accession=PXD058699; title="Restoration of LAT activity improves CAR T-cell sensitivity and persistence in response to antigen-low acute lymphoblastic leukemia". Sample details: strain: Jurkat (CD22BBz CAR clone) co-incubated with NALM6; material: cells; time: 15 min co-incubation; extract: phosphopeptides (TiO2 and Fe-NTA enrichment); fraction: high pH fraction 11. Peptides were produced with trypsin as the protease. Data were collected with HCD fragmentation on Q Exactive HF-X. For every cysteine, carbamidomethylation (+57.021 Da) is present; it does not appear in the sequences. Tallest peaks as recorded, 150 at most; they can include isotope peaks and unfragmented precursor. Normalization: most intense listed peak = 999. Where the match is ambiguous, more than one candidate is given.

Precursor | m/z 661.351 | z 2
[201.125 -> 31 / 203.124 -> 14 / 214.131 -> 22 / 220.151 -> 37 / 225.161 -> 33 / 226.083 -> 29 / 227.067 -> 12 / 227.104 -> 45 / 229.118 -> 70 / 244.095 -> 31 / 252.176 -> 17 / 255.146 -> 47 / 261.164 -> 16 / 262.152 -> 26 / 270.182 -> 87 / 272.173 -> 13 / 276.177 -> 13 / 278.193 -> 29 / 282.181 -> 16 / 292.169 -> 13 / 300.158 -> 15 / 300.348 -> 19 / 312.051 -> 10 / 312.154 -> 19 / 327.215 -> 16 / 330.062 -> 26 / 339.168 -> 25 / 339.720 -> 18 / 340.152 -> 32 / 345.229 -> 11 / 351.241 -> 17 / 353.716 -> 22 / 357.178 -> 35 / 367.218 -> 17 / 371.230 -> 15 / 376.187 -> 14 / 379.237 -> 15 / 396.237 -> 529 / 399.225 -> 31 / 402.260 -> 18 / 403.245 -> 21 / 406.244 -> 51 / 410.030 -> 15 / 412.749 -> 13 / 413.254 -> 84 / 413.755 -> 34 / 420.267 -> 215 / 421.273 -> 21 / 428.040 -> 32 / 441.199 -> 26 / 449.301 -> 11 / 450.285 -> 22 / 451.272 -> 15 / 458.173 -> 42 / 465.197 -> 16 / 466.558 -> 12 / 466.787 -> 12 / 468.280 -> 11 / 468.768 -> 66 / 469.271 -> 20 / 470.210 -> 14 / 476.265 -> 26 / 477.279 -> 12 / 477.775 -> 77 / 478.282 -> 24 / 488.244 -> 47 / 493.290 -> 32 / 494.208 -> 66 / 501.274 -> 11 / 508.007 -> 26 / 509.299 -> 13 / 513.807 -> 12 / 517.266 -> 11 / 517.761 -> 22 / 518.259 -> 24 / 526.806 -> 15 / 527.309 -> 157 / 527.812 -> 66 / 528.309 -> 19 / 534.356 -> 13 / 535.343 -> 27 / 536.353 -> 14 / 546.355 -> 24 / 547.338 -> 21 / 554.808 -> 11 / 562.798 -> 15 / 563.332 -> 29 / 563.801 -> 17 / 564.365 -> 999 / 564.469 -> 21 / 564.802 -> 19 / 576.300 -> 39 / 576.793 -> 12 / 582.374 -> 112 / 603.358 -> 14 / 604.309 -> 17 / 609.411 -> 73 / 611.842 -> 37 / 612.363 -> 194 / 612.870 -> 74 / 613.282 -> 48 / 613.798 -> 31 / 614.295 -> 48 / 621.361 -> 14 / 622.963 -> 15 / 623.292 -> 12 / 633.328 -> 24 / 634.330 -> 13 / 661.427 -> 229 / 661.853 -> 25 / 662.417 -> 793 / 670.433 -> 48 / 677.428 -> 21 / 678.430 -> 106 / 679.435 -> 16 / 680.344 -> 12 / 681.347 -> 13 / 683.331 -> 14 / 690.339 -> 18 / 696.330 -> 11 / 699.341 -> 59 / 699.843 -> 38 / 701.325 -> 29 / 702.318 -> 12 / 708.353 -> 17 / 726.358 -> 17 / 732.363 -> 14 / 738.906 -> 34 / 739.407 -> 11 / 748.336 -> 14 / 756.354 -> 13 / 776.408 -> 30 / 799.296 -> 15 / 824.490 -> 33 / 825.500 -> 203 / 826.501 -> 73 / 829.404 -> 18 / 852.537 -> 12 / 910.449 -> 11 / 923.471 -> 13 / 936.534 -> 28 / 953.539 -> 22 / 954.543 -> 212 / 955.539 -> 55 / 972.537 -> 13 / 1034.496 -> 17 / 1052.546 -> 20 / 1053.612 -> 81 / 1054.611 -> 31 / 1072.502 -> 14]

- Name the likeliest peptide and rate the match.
  GIVEFS[Phospho]GK[Label:2H(4)]PAAR[Label:13C(6)] - 99%

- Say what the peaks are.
  252.176 is y2 | 270.182 is b3 | 339.720 is y7-H3PO4^2 | 371.230 is a4 | 376.187 is int VEF | 399.225 is b4 | 402.260 is y4-H2O | 403.245 is y4-NH3 | 413.254 is y8-H3PO4^2 | 413.755 is y8-H3PO4^2 iso1 | 420.267 is y4 | 421.273 is y4 iso1 | 477.775 is y9-H3PO4^2 | 517.761 is y9-H2O^2 | 518.259 is y9-H2O^2 iso1 | 527.309 is y10-H3PO4^2 | 527.812 is y10-H3PO4^2 iso1 | 528.309 is y10-H3PO4^2 iso2 | 576.300 is y10^2 | 609.411 is y6 | 612.363 is prec-H3PO4^2 | 612.870 is prec-H3PO4^2 iso1 | 678.430 is y7-H3PO4 | 679.435 is y7-H3PO4 iso1 | 776.408 is y7 | 825.500 is y8-H3PO4 | 826.501 is y8-H3PO4 iso1 | 923.471 is y8 | 954.543 is y9-H3PO4 | 955.539 is y9-H3PO4 iso1 | 1053.612 is y10-H3PO4 | 1054.611 is y10-H3PO4 iso1